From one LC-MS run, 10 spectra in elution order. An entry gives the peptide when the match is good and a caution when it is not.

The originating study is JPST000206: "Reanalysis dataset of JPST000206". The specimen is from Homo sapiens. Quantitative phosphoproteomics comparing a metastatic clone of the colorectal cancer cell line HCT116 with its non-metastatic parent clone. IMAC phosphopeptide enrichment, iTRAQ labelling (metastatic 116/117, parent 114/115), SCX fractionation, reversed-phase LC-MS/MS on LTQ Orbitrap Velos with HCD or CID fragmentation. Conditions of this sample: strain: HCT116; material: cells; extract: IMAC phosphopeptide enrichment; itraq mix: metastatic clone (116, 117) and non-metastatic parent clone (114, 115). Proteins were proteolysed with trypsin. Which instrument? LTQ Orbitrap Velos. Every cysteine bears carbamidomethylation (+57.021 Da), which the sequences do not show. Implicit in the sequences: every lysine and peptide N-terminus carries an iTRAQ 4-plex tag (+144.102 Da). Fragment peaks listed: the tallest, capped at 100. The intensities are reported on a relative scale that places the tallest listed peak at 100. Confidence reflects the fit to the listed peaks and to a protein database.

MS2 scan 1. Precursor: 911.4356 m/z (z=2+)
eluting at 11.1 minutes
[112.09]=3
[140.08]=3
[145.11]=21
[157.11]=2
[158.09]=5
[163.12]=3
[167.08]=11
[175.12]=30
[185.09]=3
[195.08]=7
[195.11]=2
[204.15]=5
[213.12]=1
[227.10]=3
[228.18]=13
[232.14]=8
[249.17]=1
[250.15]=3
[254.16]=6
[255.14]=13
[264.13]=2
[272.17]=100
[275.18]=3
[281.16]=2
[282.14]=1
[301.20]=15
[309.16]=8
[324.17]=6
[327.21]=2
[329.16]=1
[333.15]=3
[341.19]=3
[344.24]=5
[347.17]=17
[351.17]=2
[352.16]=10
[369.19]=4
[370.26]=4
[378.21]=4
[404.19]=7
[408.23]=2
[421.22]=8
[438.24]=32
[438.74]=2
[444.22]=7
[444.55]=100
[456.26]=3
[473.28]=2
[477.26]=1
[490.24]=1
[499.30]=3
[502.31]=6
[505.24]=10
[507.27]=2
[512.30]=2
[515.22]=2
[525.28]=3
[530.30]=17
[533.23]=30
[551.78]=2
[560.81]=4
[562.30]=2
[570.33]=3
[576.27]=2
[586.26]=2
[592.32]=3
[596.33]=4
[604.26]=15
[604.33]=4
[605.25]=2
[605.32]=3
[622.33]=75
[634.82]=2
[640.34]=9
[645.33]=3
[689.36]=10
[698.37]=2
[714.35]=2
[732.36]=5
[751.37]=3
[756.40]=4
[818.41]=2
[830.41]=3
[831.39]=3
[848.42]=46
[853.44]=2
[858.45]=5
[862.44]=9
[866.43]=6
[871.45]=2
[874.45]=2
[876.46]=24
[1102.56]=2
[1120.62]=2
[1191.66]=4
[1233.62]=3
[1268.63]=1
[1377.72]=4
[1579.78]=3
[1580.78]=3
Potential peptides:
1) SDGEAKPEPS(ph)PSPR (about even, 55%)
2) SDGEAKPEPSPS(ph)PR (about even, 45%)
Too few site-determining ions to place the modification firmly.
Protein match: DNA (cytosine-5)-methyltransferase 1 (DNMT1, P26358) | Measured neutral mass: 1820.857 Da
Assigned peaks (top candidate):
immonium R-NH3: 112.09
cleaved tag: 145.11
y1-H2O: 157.11
y1-NH3: 158.09
internal PS-H2O: 167.08
y1: 175.12
internal PS: 185.09
a1: 204.15
internal PE: 227.10
b1: 232.14
y2-H2O: 254.16
y2-NH3: 255.14
internal PSP-H2O: 264.13
y2: 272.17
internal PSP: 282.14
b2-H2O: 329.16
y3-H2O: 341.19
internal AK: 344.24
b2: 347.17
internal KP: 370.26
b3: 404.19
y4-H2O: 438.24
y4: 456.26
internal EAK: 473.28
internal KPE: 499.30
a4: 505.24
b4-H2O: 515.22
y5-H3PO4: 525.28
internal GEAK: 530.30
b4: 533.23
b8++: 551.78
y9-H3PO4++: 560.81
internal EAKP: 570.33
a5: 576.27
b5-H2O: 586.26
y10-H3PO4++: 596.33
b5: 604.26
y6-H3PO4: 622.33
b10-H3PO4++: 634.82
y12-H3PO4++: 689.36
y7-H3PO4: 751.37
y8-H3PO4: 848.42
b6-H2O: 858.45
parent-H3PO4++: 862.44
b6: 876.46
b8: 1102.56
y9-H3PO4: 1120.62
y10-H3PO4: 1191.66
b10-H3PO4: 1268.63
y12-H3PO4: 1377.72

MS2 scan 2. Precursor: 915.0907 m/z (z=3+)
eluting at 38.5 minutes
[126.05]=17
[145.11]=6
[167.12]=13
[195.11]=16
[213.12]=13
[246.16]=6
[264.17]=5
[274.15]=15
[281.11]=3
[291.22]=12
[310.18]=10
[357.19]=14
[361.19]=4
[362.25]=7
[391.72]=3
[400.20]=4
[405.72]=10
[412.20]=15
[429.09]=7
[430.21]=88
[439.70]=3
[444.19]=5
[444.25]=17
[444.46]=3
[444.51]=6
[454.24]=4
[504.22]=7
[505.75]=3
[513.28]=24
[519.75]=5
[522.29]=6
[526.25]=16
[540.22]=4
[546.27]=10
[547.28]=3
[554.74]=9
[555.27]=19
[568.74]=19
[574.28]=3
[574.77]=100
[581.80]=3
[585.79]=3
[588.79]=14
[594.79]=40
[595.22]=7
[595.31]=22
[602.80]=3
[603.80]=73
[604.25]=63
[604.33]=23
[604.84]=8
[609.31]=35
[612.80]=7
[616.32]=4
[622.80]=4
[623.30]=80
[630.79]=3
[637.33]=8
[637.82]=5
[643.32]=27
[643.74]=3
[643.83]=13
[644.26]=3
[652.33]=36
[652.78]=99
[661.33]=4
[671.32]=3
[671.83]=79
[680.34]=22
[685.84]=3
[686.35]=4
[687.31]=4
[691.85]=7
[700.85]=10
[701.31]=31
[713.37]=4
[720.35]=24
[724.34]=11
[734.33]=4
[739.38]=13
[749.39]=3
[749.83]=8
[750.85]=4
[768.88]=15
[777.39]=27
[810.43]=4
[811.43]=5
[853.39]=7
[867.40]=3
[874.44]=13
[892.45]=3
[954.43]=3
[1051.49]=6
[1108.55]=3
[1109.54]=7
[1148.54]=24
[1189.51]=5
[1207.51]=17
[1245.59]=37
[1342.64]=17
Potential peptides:
1) ESS(ph)PPREEAPPPPPPTEDSCAK (almost certain, 98%)
Backbone bonds with an ion: 19 of 21 | Protein match: DNA-binding protein SATB2 (SATB2, Q9UPW6) | Measured neutral mass: 2742.250 Da
Assigned peaks:
cleaved tag: 145.11
internal PP-CO: 167.12
internal PP: 195.11
a1: 246.16
b1: 274.15
y1: 291.22
b2: 361.19
y2: 362.25
b3-H3PO4: 430.21
b6++: 439.70
b7++: 504.22
b8-H3PO4++: 519.75
y3: 522.29
y8++: 526.25
b9-H3PO4++: 555.27
b8++: 568.74
y9++: 574.77
b10-H3PO4++: 603.80
y4: 609.31
y10++: 623.30
b11-H3PO4++: 652.33
b10++: 652.78
y11++: 671.83
internal PPREEA: 680.34
b12-H3PO4++: 700.85
b11++: 701.31
y12++: 720.35
y5: 724.34
b12++: 749.83
y13++: 768.88
y6: 853.39
y7: 954.43
y8: 1051.49
y19++: 1108.55
b9-H3PO4: 1109.54
y9: 1148.54
b9-H2O: 1189.51
b9: 1207.51
y10: 1245.59
y11: 1342.64

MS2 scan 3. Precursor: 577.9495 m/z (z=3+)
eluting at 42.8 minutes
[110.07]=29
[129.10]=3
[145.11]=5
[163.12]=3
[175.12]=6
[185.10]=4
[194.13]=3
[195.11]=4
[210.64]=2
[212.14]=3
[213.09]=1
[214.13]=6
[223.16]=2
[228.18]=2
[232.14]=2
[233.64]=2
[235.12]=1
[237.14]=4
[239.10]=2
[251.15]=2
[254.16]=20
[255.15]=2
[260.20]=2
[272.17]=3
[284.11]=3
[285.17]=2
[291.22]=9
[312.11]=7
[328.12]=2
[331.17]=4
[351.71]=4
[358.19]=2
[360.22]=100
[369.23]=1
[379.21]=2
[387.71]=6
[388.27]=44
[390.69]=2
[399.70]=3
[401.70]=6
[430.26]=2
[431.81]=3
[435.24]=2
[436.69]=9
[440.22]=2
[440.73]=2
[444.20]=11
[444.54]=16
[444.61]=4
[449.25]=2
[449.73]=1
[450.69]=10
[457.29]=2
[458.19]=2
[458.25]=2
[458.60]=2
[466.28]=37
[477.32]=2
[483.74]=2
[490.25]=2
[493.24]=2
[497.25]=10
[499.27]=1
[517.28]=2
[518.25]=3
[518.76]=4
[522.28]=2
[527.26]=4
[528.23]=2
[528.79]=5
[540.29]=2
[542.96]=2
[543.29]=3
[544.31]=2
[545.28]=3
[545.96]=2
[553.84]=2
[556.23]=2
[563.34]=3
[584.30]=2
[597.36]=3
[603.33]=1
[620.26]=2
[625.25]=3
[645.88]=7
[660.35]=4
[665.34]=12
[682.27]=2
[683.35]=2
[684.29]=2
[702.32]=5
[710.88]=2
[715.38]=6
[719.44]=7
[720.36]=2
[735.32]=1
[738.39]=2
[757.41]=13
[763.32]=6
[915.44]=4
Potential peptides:
1) S(ph)PFSGPTDPRPPPR (almost certain, 98%)
Backbone bonds with an ion: 7 of 13 | Protein match: Transcription factor p65 (RELA, Q04206) | Measured neutral mass: 1730.827 Da
Assigned peaks:
cleaved tag: 145.11
y1: 175.12
y4++: 233.64
y2-H2O: 254.16
y2-NH3: 255.15
y2: 272.17
a1: 284.11
b1: 312.11
y6-NH3++: 351.71
y6++: 360.22
y3: 369.23
y4: 466.28
b3: 556.23
b4-H2O: 625.25
b5-H2O: 682.27
y13++: 710.88
y6: 719.44
b8-H3PO4: 915.44

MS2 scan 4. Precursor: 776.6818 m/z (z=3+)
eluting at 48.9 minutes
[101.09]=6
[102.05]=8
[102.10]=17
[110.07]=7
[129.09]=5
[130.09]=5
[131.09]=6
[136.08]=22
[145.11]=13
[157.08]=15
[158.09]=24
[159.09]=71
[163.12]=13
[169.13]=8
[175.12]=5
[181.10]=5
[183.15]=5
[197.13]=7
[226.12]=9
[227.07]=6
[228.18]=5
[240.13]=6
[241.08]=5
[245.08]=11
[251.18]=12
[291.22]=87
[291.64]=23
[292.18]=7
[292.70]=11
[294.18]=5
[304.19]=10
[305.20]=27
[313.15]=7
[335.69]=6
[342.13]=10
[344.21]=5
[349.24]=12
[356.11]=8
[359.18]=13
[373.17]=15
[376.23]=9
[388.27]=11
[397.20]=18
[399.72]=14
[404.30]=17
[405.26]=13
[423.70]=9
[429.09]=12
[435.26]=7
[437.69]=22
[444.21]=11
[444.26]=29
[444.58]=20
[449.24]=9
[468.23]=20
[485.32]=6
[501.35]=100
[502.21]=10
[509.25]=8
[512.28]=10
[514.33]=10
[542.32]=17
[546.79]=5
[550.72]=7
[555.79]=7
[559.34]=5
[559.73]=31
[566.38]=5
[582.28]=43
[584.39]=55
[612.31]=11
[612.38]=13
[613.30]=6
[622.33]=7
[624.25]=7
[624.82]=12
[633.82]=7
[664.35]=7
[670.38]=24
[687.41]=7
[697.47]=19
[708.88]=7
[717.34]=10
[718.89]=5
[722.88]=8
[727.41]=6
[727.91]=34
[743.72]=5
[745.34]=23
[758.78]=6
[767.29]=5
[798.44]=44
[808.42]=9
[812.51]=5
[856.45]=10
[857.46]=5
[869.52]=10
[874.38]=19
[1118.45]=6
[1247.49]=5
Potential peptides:
1) DHANYEEDENGDIT(ph)PIK (almost certain, 99%)
Backbone bonds with an ion: 12 of 16 | Protein match: M-phase phosphoprotein 6 (MPHOSPH6, Q99547) | Measured neutral mass: 2327.024 Da
Assigned peaks:
immonium E: 102.05
immonium H: 110.07
immonium Y: 136.08
cleaved tag: 145.11
internal ED-H2O: 227.07
internal ED: 245.08
y3++: 251.18
y1: 291.22
b4++: 291.64
y4-H3PO4++: 292.70
y5-H3PO4++: 349.24
b5++: 373.17
b2: 397.20
y2: 404.30
y7-H3PO4++: 435.26
b6++: 437.69
b3: 468.23
y3: 501.35
b7++: 502.21
b8-H2O++: 550.72
b8++: 559.73
b4: 582.28
y4-H3PO4: 584.39
b9++: 624.25
y4-H2O: 664.35
y5-H3PO4: 697.47
a5: 717.34
b5: 745.34
b12-NH3++: 758.78
b12++: 767.29
y6-H3PO4: 812.51
y7-H3PO4: 869.52
b6: 874.38
b8: 1118.45
b9: 1247.49

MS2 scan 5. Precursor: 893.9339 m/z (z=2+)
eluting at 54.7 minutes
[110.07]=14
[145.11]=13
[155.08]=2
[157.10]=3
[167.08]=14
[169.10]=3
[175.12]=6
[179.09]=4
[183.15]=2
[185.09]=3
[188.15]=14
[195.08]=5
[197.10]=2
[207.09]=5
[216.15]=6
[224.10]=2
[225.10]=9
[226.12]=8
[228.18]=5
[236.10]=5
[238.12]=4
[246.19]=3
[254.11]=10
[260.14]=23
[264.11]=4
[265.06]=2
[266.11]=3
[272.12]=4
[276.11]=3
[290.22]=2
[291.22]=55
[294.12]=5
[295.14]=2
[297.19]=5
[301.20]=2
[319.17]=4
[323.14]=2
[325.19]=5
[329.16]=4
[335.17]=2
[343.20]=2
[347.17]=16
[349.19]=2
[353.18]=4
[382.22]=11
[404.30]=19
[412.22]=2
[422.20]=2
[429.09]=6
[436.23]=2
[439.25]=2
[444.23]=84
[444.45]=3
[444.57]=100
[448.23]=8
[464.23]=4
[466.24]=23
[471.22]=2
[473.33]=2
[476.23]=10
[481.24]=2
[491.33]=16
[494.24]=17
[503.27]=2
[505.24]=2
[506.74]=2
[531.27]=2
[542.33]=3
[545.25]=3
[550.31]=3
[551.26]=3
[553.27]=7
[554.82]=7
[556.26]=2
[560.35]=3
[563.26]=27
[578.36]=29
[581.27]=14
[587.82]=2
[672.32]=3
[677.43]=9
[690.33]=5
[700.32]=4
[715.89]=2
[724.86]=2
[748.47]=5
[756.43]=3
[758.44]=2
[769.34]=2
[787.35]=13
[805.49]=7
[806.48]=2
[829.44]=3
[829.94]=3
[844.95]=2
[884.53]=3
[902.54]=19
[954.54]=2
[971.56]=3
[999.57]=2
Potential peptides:
1) DSFSHS(ph)PGAVSSLK (almost certain, 99%)
Backbone bonds with an ion: 12 of 13 | Protein match: WD repeat and coiled-coil-containing protein (WDCP, Q9H6R7) | Measured neutral mass: 1785.853 Da
Assigned peaks:
immonium H: 110.07
cleaved tag: 145.11
internal PG: 155.08
internal SH-CO: 197.10
internal SH-H2O: 207.09
internal SH: 225.10
internal PGA: 226.12
b1: 260.14
internal S(ph)P: 265.06
y1: 291.22
a2: 319.17
internal PGAV: 325.19
b2-H2O: 329.16
b2: 347.17
y2: 404.30
internal PGAVS: 412.22
a3: 466.24
b8-H3PO4++: 471.22
y3-H2O: 473.33
b3-H2O: 476.23
y3: 491.33
b3: 494.24
b9-H3PO4++: 506.74
a4: 553.27
y10-H3PO4++: 554.82
b10-H3PO4++: 556.26
y4-H2O: 560.35
b4-H2O: 563.26
y4: 578.36
b4: 581.27
y5: 677.43
b5-H2O: 700.32
y6: 748.47
b6-H3PO4: 787.35
y7: 805.49
y7 iso1: 806.48
parent-H3PO4++: 844.95
y8-H2O: 884.53
y8: 902.54
y9-H3PO4: 971.56

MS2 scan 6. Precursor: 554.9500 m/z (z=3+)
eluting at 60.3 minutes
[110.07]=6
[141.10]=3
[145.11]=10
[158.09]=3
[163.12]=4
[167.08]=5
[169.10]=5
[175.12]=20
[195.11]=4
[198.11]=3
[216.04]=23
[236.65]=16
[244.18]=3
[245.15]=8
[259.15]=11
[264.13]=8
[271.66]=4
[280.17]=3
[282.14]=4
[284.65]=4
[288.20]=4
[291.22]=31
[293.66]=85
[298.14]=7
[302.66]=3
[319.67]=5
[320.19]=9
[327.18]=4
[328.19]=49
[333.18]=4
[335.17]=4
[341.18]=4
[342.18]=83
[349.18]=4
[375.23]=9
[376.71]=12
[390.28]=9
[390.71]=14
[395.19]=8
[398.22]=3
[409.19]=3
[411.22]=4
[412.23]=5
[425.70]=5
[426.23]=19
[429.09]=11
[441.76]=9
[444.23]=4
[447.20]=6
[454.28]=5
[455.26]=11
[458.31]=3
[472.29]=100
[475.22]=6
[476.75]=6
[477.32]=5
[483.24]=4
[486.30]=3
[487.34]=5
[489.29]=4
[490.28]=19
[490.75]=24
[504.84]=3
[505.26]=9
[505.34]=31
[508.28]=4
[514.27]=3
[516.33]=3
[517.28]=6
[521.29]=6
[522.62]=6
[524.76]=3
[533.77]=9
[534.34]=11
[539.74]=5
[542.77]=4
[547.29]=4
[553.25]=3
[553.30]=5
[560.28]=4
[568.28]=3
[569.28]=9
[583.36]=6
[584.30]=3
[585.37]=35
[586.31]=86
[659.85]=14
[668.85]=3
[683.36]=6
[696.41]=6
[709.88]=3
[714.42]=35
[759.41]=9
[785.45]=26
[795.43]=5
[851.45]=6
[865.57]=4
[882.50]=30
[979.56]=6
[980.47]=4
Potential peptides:
1) RSES(ph)PPAELPSLR (almost certain, 99%)
Backbone bonds with an ion: 10 of 12 | Protein match: E3 ubiquitin-protein ligase TRIP12 (TRIP12, Q14669) | Measured neutral mass: 1661.828 Da
Assigned peaks:
internal PA-CO: 141.10
cleaved tag: 145.11
y1-NH3: 158.09
internal PA: 169.10
y1: 175.12
internal PP: 195.11
y4++: 236.65
b3++: 259.15
y2: 288.20
b4-H3PO4++: 293.66
internal PAE: 298.14
b5-H3PO4++: 342.18
y3: 375.23
b6-H3PO4++: 390.71
internal PPAE: 395.19
internal PAEL: 411.22
b7-H3PO4++: 426.23
y8++: 441.76
y4-H2O: 454.28
y4-NH3: 455.26
y4: 472.29
b7++: 475.22
a3: 489.29
y9++: 490.28
b8-H3PO4++: 490.75
internal PPAEL: 508.28
b8++: 539.74
b9-H3PO4++: 547.29
y5: 585.37
b4-H3PO4: 586.31
b5-H3PO4: 683.36
y6-H2O: 696.41
y6: 714.42
y7: 785.45
b7-H3PO4: 851.45
y8: 882.50
y9: 979.56

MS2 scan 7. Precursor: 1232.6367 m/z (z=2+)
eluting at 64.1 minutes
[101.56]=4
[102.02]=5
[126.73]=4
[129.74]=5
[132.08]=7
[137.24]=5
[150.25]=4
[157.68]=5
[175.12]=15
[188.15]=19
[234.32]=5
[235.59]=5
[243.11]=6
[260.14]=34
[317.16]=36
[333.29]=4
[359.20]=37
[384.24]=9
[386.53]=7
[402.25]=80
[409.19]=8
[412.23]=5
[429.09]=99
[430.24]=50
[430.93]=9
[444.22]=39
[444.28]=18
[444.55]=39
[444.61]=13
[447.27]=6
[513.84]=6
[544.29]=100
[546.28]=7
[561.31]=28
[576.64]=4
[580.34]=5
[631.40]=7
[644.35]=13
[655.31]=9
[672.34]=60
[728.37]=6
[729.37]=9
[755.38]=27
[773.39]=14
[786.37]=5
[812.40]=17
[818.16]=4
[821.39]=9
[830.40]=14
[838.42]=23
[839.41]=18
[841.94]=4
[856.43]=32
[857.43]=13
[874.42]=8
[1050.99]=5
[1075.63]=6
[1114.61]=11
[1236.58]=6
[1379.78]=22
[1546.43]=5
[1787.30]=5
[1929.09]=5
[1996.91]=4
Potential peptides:
1) DGLNQTTIPVS(ph)PPSTTKPSR (more likely than not, 75%)
2) DGLNQTTIPVSPPS(ph)TTKPSR (less likely, 5%)
3) DGLNQTTIPVSPPSTT(ph)KPSR (less likely, 5%)
4) DGLNQTTIPVSPPST(ph)TKPSR (less likely, 5%)
Too few site-determining ions to place the modification firmly.
Protein match: La-related protein 4 (LARP4, Q71RC2) | Measured neutral mass: 2463.259 Da
Assigned peaks (top candidate):
y1: 175.12
internal NQ: 243.11
b1: 260.14
b2: 317.16
y3: 359.20
a3: 402.25
b3-H2O: 412.23
b3: 430.24
b4: 544.29
y4: 631.40
a5: 644.35
b5-NH3: 655.31
b5: 672.34
b6-H2O: 755.38
b6: 773.39
b7-H2O: 856.43
b7-H2O iso1: 857.43
y12-H3PO4: 1379.78

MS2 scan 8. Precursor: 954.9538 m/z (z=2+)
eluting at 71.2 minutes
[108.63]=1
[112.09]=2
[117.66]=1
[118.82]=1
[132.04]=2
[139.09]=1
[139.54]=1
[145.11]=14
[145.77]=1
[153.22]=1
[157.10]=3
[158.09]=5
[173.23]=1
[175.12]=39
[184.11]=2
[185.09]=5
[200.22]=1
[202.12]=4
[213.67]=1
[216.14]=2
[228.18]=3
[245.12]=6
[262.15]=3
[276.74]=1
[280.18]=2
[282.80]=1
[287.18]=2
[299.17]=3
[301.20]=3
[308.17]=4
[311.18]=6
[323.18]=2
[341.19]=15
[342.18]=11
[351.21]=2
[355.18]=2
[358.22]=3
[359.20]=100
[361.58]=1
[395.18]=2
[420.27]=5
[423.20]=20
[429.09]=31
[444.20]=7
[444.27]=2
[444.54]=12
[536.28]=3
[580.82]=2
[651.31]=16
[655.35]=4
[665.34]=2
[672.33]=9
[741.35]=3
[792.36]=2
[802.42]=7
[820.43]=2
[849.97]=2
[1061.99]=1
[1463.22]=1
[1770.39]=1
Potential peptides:
1) YDLDFKS(ph)PTDPSR (almost certain, 98%)
Backbone bonds with an ion: 7 of 12 | Protein match: Gamma-enolase (ENO2, P09104) | Measured neutral mass: 1907.893 Da
Assigned peaks:
immonium R-NH3: 112.09
cleaved tag: 145.11
internal PS-CO: 157.10
y1-NH3: 158.09
y1: 175.12
internal PS: 185.09
y2-NH3: 245.12
y2: 262.15
a1: 280.18
b1: 308.17
y3-H2O: 341.19
y3-NH3: 342.18
y3: 359.20
internal FK: 420.27
b2: 423.20
y9-H3PO4++: 580.82
b4: 651.31
y6: 672.33
y7-H3PO4: 741.35
y12-H2O++: 792.36

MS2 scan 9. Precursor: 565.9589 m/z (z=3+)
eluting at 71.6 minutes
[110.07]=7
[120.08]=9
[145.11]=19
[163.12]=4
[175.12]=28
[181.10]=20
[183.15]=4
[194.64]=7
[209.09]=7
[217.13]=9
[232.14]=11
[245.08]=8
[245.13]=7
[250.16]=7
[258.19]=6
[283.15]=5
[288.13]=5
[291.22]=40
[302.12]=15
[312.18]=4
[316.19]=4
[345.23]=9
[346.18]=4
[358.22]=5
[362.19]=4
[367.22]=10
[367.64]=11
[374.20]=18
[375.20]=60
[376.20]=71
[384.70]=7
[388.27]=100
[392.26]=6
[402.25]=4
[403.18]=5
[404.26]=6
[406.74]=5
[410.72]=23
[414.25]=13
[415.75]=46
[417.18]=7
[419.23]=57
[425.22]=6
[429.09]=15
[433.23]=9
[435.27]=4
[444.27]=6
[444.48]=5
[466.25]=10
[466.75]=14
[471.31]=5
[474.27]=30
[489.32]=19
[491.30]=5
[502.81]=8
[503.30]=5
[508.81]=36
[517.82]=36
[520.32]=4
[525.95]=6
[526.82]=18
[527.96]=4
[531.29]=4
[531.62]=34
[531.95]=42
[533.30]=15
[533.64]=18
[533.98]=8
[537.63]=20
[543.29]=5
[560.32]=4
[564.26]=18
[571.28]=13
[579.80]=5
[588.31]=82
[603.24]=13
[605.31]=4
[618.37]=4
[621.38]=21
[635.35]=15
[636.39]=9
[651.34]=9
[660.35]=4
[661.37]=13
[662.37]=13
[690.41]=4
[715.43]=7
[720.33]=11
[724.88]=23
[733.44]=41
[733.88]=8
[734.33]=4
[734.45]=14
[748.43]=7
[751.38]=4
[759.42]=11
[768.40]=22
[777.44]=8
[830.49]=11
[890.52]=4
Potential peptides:
1) SLENPT(ph)PPFTPK (almost certain, 99%)
Backbone bonds with an ion: 10 of 11 | Protein match: Rho guanine nucleotide exchange factor 11 (ARHGEF11, O15085) | Measured neutral mass: 1694.855 Da
Assigned peaks:
immonium F: 120.08
cleaved tag: 145.11
y2++: 194.64
b1: 232.14
y1: 291.22
b2: 345.23
internal PFT: 346.18
y5-H2O++: 358.22
y5++: 367.22
y2: 388.27
y6-H2O++: 406.74
y6++: 415.75
y3-H2O: 471.31
b3: 474.27
y3: 489.32
parent-H3PO4+++: 533.30
parent-H3PO4+++ iso1: 533.64
parent-H3PO4+++ iso2: 533.98
a4: 560.32
b4-NH3: 571.28
b4: 588.31
y4-H2O: 618.37
y4: 636.39
y5-H2O: 715.43
y5: 733.44
y5 iso1: 734.45
b6-H3PO4: 768.40
y6: 830.49

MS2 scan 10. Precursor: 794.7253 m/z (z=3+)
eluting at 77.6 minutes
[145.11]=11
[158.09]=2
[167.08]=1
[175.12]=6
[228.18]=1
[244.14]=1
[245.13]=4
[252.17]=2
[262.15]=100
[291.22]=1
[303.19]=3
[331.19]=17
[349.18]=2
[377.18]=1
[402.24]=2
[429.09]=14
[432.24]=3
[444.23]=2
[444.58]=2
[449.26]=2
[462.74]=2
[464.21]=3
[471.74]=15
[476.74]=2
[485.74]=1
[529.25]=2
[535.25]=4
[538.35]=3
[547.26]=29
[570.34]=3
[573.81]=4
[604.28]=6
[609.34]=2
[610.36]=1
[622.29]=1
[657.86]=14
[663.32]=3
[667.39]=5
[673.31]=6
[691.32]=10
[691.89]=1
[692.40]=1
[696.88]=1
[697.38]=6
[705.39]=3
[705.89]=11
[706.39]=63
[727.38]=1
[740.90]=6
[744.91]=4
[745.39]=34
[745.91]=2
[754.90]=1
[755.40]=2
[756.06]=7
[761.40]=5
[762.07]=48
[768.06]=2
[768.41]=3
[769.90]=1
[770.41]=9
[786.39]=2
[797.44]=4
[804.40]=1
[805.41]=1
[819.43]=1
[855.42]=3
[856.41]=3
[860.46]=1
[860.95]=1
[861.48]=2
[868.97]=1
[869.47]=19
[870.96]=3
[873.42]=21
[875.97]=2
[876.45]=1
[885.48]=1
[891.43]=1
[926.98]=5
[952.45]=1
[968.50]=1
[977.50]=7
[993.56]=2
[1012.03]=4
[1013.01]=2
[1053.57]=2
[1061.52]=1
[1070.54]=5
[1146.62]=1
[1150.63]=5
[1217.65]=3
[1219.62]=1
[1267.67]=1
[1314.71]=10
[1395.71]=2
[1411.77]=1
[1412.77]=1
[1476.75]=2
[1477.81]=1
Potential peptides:
1) WTDGSLS(ph)PPAKEPLASDSR (almost certain, 99%)
Backbone bonds with an ion: 16 of 18 | Protein match: Rho guanine nucleotide exchange factor 11 (ARHGEF11, O15085) | Measured neutral mass: 2381.154 Da
Assigned peaks:
cleaved tag: 145.11
y1-NH3: 158.09
y1: 175.12
y2-H2O: 244.14
y2-NH3: 245.13
y2: 262.15
a1: 303.19
b1: 331.19
y3: 377.18
internal KE: 402.24
b2: 432.24
y4: 464.21
b3-H2O: 529.25
y5: 535.25
internal PPAK: 538.35
b3: 547.26
internal PAKE: 570.34
y9++: 573.81
b4: 604.28
y10++: 609.34
y11++: 657.86
a5: 663.32
internal PPAKE: 667.39
b5-H2O: 673.31
b5: 691.32
y12-H2O++: 697.38
b11-H3PO4++: 705.89
y12++: 706.39
y7-H2O: 727.38
y13-H3PO4++: 740.90
y7: 745.39
parent-H3PO4+++: 762.07
b12-H3PO4++: 770.41
b6-H2O: 786.39
y14-H3PO4++: 797.44
b6: 804.40
y8-H2O: 856.41
y16-H3PO4++: 869.47
b7-H3PO4: 873.42
y17-H3PO4++: 926.98
y18-H3PO4++: 977.50
b17-H3PO4++: 1012.03
y9: 1146.62
y10: 1217.65
y11: 1314.71
y12: 1411.77
y12 iso1: 1412.77